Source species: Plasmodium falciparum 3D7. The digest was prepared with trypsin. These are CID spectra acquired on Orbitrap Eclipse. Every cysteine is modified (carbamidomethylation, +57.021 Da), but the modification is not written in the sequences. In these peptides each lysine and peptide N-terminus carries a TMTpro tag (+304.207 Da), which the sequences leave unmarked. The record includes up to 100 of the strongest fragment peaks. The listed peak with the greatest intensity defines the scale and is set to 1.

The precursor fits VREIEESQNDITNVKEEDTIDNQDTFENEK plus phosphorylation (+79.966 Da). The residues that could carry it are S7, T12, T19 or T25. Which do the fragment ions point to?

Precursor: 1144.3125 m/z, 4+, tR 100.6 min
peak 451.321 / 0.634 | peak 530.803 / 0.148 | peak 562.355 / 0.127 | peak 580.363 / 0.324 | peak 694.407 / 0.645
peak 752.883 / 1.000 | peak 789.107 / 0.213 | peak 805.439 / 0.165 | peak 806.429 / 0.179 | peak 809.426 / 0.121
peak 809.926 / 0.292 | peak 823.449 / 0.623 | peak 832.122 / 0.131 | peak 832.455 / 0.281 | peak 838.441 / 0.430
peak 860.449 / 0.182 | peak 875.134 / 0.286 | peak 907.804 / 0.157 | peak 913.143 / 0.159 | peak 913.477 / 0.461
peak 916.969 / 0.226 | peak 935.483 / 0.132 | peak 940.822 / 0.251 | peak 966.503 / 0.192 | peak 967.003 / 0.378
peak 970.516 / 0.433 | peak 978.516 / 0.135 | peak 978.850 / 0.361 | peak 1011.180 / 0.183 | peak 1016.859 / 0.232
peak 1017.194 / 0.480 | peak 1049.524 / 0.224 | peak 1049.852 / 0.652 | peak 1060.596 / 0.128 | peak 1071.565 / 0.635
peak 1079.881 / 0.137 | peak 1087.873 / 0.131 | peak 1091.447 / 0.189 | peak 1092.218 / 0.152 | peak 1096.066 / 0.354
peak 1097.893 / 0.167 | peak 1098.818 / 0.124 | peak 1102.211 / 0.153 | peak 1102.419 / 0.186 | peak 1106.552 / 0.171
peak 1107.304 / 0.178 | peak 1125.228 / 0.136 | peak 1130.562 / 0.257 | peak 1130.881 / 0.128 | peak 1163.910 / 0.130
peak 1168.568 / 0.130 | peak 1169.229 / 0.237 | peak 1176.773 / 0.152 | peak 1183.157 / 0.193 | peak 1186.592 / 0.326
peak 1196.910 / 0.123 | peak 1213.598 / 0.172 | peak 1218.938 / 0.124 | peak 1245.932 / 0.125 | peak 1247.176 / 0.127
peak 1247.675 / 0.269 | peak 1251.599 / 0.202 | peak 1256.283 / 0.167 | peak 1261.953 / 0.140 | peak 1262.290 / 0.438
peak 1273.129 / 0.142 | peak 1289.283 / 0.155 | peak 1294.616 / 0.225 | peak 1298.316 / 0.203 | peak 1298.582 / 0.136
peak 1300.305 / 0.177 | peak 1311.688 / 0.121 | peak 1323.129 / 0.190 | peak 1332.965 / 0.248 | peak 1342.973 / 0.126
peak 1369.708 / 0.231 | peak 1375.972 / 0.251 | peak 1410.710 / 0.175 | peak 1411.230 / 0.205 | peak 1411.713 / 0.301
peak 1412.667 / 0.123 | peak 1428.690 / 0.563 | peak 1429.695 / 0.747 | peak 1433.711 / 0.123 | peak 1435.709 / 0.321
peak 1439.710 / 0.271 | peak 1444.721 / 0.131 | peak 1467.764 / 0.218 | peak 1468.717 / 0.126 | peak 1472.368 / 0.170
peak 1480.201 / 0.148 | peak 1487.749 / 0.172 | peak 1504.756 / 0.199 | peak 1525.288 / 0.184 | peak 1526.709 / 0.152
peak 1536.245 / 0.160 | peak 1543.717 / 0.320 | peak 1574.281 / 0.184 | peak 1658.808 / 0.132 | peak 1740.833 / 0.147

The modification is on T19: VREIEESQNDITNVKEEDT(+79.97)IDNQDTFENEK. With the modification on T19 there is a fit to y6 at 1071.565, y7 at 1186.592 and y10 at 1543.717; with it on T25 there is not. What is seen for b18(3+) at 913.143, b13(2+) at 916.969 and b14(2+) at 966.503 fits T19 and does not fit T12. b10(2+) at 752.883, b13(2+) at 916.969 and b10 at 1504.756 will fit T19 but will not fit S7.

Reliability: 0.99
Interpreted peaks: y1 at 451.321 | b6(2+) at 530.803 | y2-18 at 562.355 | y2 at 580.363 | y3 at 694.407 | b10(2+) at 752.883 | y4-18 at 805.439 | y4-17 at 806.429 | b11(2+) at 809.426 | y4 at 823.449 | b18(3+) at 913.143 | b18(3+) 13C at 913.477 | b13(2+) at 916.969 | b14(2+) at 966.503 | b14(2+) 13C at 967.003 | y5 at 970.516 | b20(3+) at 1011.180 | b21(3+) at 1049.524 | b21(3+) 13C at 1049.852 | b6 at 1060.596 | y6 at 1071.565 | b24(3+) at 1168.568 | y7 at 1186.592 | b16(2+) at 1247.176 | b16(2+) 13C at 1247.675 | y16-98(2+) at 1273.129 | b17(2+) at 1311.688 | y9 at 1428.690 | y9 13C at 1429.695 | b10 at 1504.756 | y10 at 1543.717